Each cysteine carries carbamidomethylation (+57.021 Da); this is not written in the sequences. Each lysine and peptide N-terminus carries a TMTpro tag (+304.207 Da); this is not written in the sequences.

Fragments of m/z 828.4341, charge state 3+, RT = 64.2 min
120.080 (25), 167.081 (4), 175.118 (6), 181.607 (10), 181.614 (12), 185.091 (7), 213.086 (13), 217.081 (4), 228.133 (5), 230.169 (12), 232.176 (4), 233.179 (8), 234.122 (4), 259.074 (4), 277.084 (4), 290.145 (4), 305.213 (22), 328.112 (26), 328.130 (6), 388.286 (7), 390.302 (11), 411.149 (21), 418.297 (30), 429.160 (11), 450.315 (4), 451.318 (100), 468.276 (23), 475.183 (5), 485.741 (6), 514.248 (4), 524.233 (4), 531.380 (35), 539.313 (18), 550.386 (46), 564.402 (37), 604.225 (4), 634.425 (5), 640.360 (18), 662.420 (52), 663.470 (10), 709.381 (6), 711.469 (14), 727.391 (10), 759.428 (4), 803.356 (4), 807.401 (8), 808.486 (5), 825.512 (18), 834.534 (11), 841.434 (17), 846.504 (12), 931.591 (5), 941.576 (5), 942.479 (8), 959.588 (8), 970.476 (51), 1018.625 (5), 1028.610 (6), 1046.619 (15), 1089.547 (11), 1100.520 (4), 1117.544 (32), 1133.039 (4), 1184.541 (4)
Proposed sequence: YATSNEFPDDTLNFIK (confidence 99%)
Formula: C101[13C]14H173N21[15N]4O35 | Share of listed intensity explained: 54% | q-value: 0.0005 | Protein: Semaphorin-6A (SEMA6A, Q9H2E6) | Location: 378-393 | Protein's organism: Homo sapiens | Order not fixed by the main ion series: P8-L12
Fragment annotation: 120.080 imm F | 185.091 internal PD-CO | 213.086 internal PD | 217.081 internal DT | 228.133 internal LN | 305.213 whole tag | 328.112 internal PDD | 429.160 internal PDDT | 451.318 y1 | 468.276 b1 | 475.183 internal FPDD | 539.313 b2 | 564.402 y2 | 640.360 b3 | 709.381 b4-H2O | 711.469 y3 | 727.391 b4 | 808.486 y4-NH3 | 825.512 y4 | 841.434 b5 | 942.479 a6 | 970.476 b6 | 1089.547 a7 | 1100.520 b7-NH3 | 1117.544 b7
Probably mixed in: ILMPSLSPTM[Oxidation]EEGNIVK/3 at m/z 828.46, with 531.380 b2 | 550.386 y2 | 662.420 b3 | 663.470 y3 | 834.534 y5 | 846.504 b5 | 959.588 b6 | 1046.619 b7

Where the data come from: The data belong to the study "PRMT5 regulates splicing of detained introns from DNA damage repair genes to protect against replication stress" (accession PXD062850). Sample origin: Homo sapiens. Recorded for this sample: material: Merkel cell carcinoma cells. Enzyme: trypsin. The mass spectrometer used was Orbitrap Eclipse, with HCD as the fragmentation method.